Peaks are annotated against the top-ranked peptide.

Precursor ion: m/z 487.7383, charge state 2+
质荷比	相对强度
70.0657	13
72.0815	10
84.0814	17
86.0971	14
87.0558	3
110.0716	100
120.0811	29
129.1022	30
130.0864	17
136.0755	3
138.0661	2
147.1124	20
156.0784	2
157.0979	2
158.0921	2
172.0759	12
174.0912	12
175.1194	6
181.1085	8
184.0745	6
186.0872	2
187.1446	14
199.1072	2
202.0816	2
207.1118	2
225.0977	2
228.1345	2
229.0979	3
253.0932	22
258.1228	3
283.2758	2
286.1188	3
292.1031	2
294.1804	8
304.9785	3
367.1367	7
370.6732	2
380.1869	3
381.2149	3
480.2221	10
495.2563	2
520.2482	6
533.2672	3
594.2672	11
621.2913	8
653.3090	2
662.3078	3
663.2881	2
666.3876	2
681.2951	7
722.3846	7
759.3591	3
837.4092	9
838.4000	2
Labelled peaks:
147.11: y1+
294.18: y2+
381.21: y3+
495.26: y4+
722.38: y7+
837.41: y8+
253.09: b2+
367.14: b4+
184.07: b4++
480.22: b5+
594.27: b6+
681.30: b7+
129.10: y1-H2O+
130.09: y1-NH3+
292.10: b3-H2O+
663.29: b7-H2O+
225.10: a2+
202.08: int NS
228.13: int IN
84.08: imm(K-NH3)
86.10: imm(L/I)
87.06: imm(N)
110.07: imm(H)
120.08: imm(F)
Candidates, best first:
* HDGGINSFK (confidence 99%)
Formula: C42H63N13O14 | Error: +0.3 ppm | Explained intensity: 71% | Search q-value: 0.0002 | Measured neutral mass: 973.462 Da

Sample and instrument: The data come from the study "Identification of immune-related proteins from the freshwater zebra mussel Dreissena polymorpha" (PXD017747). In terms of species, the sample is from Dreissena polymorpha. enzyme=trypsin. Measured on Q Exactive HF.